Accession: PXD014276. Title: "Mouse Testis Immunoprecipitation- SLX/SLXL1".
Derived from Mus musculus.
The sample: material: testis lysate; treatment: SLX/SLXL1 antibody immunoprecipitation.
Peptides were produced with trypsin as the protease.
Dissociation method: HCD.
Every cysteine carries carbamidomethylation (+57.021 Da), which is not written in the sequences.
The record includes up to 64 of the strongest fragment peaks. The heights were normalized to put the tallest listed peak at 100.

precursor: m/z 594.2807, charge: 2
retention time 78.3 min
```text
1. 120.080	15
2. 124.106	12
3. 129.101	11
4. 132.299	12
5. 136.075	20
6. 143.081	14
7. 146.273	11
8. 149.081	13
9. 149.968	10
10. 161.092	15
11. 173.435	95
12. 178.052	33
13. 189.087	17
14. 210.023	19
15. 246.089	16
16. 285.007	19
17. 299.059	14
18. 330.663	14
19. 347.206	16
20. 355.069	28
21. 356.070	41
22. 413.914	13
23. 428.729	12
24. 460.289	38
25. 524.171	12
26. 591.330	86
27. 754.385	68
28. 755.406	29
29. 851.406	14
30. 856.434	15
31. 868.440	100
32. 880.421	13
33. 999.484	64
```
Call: TSMNYMLATR
Estimated probability: 0.99
Mods: none; Chemical formula: C49H82N14O16S2; Calculated mass: 1186.5475 Da; Share of listed intensity explained: 50%; Cleavages seen: 6 of 9; Precursor neutral mass: 1186.547 Da; Residues the ladder does not order: T1-S2, A8-R10
Explained peaks: 868.440 y(7) | 591.330 y(5) | 754.385 y(6) | 999.484 y(8) | 460.289 y(4) | 136.075 immonium Y | 189.087 b(2) | 347.206 y(3) | 246.089 int. MN | 161.092 a(2) | 851.406 y(7)-NH3